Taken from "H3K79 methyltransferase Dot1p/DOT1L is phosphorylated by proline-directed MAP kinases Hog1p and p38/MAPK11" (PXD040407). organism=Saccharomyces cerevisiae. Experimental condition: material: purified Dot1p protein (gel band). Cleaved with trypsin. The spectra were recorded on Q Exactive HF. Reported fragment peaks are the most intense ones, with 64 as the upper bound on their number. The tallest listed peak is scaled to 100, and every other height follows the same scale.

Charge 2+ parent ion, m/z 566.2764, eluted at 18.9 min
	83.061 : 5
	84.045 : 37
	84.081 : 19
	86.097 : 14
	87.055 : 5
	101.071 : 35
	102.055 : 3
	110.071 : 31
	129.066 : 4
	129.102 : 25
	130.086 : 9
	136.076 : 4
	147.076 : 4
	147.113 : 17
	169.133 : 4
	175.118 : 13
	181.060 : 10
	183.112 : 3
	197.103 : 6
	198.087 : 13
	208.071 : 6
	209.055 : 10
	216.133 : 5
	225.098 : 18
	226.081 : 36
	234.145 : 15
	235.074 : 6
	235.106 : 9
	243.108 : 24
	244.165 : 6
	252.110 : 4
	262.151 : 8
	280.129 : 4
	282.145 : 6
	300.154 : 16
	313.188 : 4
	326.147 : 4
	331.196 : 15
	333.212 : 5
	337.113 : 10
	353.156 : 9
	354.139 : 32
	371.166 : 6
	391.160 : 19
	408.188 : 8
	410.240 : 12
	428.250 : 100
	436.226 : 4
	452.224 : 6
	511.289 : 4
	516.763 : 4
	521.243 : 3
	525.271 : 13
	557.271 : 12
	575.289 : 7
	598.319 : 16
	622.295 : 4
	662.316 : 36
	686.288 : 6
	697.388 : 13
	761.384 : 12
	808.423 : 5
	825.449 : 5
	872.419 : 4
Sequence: QNQVSM[Oxidation]PPSK
Estimated probability: 99%
Molecular formula: C46H78N14O17S; Error: -0.7 ppm; Cleavages seen: 8 of 9; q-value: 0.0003; Protein: Myosin-3 (MYO3, P36006); Position in protein: 1079-1088; Organism: Saccharomyces cerevisiae; Neutral mass: 1130.538 Da; Residues whose order the peaks leave open: Q1-N2
Matched peaks:
84.045: Imm-Q-17
84.081: Imm-K-17
87.055: Imm-N
101.071: a1
129.102: y1-18
130.086: y1-17
147.113: y1
216.133: y2-18
225.098: b2-18
226.081: b2-17
234.145: y2
235.074: int(SM[Oxidation])
243.108: b2
282.145: int(PPS)
313.188: y3-18
331.196: y3
353.156: b3-18
354.139: b3-17
371.166: b3
410.240: y4-18
428.250: y4
452.224: b4-18
511.289: y5-64
557.271: b5
575.289: y5
598.319: y6-64
662.316: y6
686.288: b6-18
697.388: y7-64
761.384: y7
825.449: y8-64
872.419: y8-17